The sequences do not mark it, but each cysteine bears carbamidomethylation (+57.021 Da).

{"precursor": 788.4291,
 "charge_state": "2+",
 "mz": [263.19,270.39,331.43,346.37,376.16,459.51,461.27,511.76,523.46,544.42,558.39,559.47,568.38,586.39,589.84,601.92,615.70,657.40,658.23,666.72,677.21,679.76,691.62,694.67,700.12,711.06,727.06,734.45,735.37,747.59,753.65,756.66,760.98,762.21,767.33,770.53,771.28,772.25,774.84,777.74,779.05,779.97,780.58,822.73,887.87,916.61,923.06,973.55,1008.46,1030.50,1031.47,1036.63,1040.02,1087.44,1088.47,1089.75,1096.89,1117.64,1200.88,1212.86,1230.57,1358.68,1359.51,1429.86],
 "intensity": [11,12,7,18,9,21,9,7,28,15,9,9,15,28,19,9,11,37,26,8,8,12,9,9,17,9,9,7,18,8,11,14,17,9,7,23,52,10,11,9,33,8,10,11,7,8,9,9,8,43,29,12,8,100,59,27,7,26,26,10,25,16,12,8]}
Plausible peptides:
1. YVLIGGGDDQVIQAK: 99%
PTMs: none
Formula: C70H114N18O23
Error: +8.4 ppm
Bond coverage: 11 of 14
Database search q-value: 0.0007
Taxon: Serendipita vermifera
Order not shown by the fragments: Y1-V2, D8-Q10
Annotation:
b2: 263.19
y3: 346.37
b3: 376.16
y4: 459.51
a4: 461.27
y11++: 544.42
y5: 558.39
y13++: 657.40
a8: 747.59
precursor-H2O++: 779.05
y8: 916.61
y9: 973.55
y10: 1030.50
y10 M+1: 1031.47
y11: 1087.44
y11 M+1: 1088.47
b11: 1117.64
y12: 1200.88
b12: 1230.57
b13: 1358.68
b13 M+1: 1359.51
b14: 1429.86

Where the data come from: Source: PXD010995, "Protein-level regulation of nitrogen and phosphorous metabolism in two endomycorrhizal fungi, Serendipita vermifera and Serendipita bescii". The sample analysed here came from Serendipita vermifera MAFF 305830. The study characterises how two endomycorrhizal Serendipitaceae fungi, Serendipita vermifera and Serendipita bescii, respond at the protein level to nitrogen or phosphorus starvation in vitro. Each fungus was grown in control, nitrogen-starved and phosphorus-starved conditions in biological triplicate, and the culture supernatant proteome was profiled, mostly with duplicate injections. Experimental condition: method: 2D LC-MS/MS, LTQ Orbitrap. Digest: trypsin. The fragment scans are low resolution (about ±0.5 m/z).